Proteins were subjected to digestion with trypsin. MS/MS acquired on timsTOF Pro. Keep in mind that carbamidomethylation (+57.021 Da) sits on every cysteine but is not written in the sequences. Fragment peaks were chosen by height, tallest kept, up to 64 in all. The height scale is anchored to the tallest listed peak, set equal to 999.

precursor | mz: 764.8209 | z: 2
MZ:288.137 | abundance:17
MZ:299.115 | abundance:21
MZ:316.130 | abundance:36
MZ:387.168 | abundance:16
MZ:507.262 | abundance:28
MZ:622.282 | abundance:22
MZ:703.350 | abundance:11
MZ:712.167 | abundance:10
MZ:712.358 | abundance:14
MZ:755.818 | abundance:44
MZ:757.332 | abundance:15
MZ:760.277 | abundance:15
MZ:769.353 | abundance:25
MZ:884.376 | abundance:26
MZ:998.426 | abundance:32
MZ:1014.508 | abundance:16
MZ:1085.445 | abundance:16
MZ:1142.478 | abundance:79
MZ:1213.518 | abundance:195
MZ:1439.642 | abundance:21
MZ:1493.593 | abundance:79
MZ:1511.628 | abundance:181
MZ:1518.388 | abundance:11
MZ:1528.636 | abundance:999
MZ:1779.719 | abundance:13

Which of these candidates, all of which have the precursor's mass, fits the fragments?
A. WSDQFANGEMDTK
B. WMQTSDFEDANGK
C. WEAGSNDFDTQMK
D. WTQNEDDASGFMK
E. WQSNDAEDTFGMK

The answer is C. The counts of b and y ions that match are 0 for A, 0 for B, 11 for C, 1 for D and 0 for E.

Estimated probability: 0.99
Fragment assignments:
507.262  y4
622.282  y5
769.353  y6
884.376  y7
998.426  y8
1085.445  y9
1142.478  y10
1213.518  y11
316.130  b2
387.168  b3
760.277  b7
288.137  a2
755.818  p-H2O++
1528.636  p